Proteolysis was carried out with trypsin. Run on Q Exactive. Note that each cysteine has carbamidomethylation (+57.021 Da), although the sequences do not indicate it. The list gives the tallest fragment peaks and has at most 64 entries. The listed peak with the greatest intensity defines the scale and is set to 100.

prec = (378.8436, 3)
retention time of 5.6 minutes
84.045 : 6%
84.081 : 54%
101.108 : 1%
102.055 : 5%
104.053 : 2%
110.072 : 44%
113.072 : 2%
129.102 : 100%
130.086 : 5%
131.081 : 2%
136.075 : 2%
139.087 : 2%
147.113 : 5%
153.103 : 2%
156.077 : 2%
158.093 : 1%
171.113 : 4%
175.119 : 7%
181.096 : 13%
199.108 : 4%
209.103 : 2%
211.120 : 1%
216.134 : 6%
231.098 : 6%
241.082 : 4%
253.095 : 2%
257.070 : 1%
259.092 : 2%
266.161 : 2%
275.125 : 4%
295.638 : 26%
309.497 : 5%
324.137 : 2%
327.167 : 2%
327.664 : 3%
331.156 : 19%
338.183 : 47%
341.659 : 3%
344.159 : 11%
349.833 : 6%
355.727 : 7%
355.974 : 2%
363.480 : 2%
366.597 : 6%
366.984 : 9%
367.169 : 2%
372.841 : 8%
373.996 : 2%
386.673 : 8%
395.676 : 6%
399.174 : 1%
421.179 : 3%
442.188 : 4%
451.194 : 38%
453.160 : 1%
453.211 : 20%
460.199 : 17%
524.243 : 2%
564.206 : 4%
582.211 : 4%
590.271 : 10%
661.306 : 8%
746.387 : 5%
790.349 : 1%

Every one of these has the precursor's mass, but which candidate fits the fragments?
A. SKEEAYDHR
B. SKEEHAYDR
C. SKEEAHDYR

Candidate C, SKEEAHDYR.

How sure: 0.99
Interpreted peaks: [(84.05, "imm. E-H2O"), (84.08, "imm. K-NH3"), (101.11, "imm. K"), (102.06, "imm. E"), (110.07, "imm. H"), (136.08, "imm. Y"), (158.09, "y1-NH3"), (175.12, "y1"), (199.11, "b2-NH3"), (209.10, "internal AH"), (216.13, "b2"), (231.10, "internal EE-CO"), (241.08, "internal EE-H2O"), (253.10, "internal HD"), (259.09, "internal EE"), (295.64, "y4²⁺"), (327.17, "b3-H2O"), (331.16, "y5²⁺"), (338.18, "y2"), (341.66, "b6²⁺"), (349.83, "y8³⁺"), (372.84, "p-H2O³⁺"), (386.67, "y6-H2O²⁺"), (395.68, "y6²⁺"), (399.17, "b7²⁺"), (451.19, "y7-H2O²⁺"), (453.21, "y3"), (460.20, "y7²⁺"), (524.24, "y8²⁺"), (590.27, "y4"), (661.31, "y5"), (790.35, "y6")]